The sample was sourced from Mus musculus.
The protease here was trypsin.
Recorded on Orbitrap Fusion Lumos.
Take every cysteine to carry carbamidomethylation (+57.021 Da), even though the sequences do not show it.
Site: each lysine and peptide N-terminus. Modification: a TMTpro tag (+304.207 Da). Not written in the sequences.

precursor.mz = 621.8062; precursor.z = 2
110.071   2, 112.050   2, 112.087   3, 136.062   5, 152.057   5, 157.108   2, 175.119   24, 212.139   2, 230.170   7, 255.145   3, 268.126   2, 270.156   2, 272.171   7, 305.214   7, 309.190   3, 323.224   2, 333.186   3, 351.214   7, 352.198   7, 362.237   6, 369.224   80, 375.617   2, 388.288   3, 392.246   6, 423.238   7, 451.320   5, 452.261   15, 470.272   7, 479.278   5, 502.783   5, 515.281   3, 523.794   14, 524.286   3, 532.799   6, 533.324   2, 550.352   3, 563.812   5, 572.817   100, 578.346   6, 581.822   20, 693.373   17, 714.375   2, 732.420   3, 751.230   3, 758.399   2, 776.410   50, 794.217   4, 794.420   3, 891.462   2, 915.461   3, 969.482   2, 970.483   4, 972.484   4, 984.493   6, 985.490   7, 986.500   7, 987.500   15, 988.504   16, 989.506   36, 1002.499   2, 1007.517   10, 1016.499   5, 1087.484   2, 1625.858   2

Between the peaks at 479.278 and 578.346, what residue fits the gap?
Observed 99.068, residue mass 99.068, matched to valine (V).

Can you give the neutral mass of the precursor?
1241.598 Da, where the mass equals 2 times (m/z − 1.00728).

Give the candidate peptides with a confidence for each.
SSVDT(ph)PPR, 0.99

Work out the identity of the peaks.
175.12 (y1) | 272.17 (y2) | 369.22 (y3) | 392.25 (b1) | 479.28 (b2) | 578.35 (b3) | 693.37 (b4) | 157.11 (y1-H2O) | 255.15 (y2-NH3) | 351.21 (y3-H2O) | 352.20 (y3-NH3) | 452.26 (y4-H3PO4) | 776.41 (b5-H3PO4) | 550.35 (a3) | 572.82 (p-H3PO4(2+)) | 112.09 (immonium R-NH3) | 305.21 (intact tag)

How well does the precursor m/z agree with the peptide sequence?
Compared with the calculated m/z (621.8062), the error amounts to +0.1 ppm.

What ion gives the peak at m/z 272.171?
The annotation at m/z 272.171 is y2, which stands for the last 2 residues (PR), charge 1+.

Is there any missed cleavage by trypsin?
Missed cleavages: none.